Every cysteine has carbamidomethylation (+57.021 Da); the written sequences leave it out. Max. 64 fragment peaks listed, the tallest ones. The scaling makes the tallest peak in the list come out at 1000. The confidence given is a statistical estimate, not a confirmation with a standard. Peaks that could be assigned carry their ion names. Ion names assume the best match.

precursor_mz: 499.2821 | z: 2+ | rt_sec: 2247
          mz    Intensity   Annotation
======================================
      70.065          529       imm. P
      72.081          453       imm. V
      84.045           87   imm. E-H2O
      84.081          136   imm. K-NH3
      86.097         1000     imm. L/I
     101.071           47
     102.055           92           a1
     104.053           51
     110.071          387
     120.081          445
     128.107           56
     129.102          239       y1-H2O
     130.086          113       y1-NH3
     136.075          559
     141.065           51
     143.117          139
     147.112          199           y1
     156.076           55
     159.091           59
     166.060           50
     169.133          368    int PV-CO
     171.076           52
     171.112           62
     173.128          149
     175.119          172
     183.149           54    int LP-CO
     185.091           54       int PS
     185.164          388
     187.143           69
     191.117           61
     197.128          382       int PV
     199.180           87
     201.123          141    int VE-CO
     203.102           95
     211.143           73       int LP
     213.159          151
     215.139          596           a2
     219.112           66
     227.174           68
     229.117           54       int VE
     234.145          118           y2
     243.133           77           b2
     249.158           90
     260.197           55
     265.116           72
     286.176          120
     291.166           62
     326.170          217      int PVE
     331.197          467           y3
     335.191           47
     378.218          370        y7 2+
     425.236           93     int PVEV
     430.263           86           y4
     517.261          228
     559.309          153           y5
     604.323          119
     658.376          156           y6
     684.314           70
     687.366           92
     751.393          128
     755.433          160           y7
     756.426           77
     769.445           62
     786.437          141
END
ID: ELPVEVPSK
Reliability: 99%
Could also be: none
PTMs: none
Elemental formula: C45H76N10O15
Calculated monoisotopic mass: 996.5492 Da
Error: +0.5 ppm
Intensity explained: 58%
Bond coverage: 7 of 8
From protein: Involucrin (IVL, P07476)
Measured neutral mass: 996.550 Da
Order not fixed by the main ion series: E1-L2

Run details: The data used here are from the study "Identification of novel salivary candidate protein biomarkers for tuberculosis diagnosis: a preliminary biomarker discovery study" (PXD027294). Organism: Homo sapiens. Sample conditions: material: saliva. Digestion enzyme: trypsin. The measurements used Q Exactive as the mass spectrometer and HCD for fragmentation.